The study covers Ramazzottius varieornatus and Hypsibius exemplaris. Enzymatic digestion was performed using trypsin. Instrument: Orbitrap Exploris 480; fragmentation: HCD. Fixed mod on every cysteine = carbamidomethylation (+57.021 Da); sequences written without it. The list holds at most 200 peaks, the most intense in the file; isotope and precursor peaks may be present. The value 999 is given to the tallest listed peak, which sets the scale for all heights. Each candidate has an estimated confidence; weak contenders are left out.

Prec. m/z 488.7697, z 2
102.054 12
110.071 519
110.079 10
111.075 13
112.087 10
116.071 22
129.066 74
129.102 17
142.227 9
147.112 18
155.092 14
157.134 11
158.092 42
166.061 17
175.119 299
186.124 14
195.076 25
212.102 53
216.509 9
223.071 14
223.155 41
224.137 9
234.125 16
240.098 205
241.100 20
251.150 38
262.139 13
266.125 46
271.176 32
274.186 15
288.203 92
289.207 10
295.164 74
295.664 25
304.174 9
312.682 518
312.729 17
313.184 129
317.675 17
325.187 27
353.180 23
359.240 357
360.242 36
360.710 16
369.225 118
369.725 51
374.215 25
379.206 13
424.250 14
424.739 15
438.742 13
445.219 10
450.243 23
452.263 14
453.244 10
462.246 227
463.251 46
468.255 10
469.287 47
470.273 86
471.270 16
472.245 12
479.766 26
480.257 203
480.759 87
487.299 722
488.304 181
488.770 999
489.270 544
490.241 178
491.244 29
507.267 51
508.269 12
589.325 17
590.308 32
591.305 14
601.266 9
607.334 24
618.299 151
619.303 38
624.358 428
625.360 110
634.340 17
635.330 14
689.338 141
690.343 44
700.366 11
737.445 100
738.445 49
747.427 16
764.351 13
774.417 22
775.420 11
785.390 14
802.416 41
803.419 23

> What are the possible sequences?
(pyro)-QQLHQAIR - 0.98

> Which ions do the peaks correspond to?
175.119 [y1]; 288.203 [y2]; 359.240 [y3]; 624.358 [y5]; 312.682 [y5++]; 737.445 [y6]; 369.225 [y6++]; 240.098 [b2]; 353.180 [b3]; 618.299 [b5]; 689.338 [b6]; 802.416 [b7]; 158.092 [y1-NH3]; 271.176 [y2-NH3]; 469.287 [y4-H2O]; 470.273 [y4-NH3]; 607.334 [y5-NH3]; 360.710 [y6-NH3++]; 424.739 [y7-NH3++]; 223.071 [b2-NH3]; 785.390 [b7-NH3]; 212.102 [a2]; 325.187 [a3]; 590.308 [a5]; 479.766 [precursor-H2O++]; 480.257 [precursor-NH3++]; 488.770 [precursor++]; 223.155 [internal LH-CO]; 251.150 [internal LH]; 266.125 [internal HQ]; 379.206 [internal QLH]; 450.243 [internal LHQA]; 507.267 [internal QLHQ]; 110.071 [immonium H]; 112.087 [immonium R-NH3]; 111.075 [immonium H isotope]; 241.100 [b2 isotope]; 289.207 [y2 isotope]; 313.184 [y5++ isotope]; 360.242 [y3 isotope]; 369.725 [y6++ isotope]; 480.759 [precursor-NH3++ isotope]; 489.270 [precursor++ isotope]; 508.269 [internal QLHQ isotope]; 619.303 [b5 isotope]; 625.360 [y5 isotope]; 690.343 [b6 isotope]; 738.445 [y6 isotope]; 803.419 [b7 isotope]

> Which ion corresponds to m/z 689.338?
The ion observed at m/z 689.338 is b6. It represents the first 6 residues (QQLHQA), charge 1+.

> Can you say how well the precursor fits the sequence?
The expected m/z is 488.7698, making the error -0.2 ppm.

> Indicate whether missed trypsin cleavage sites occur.
No site was missed.

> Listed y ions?
y1, y2, y3, y5 and y6.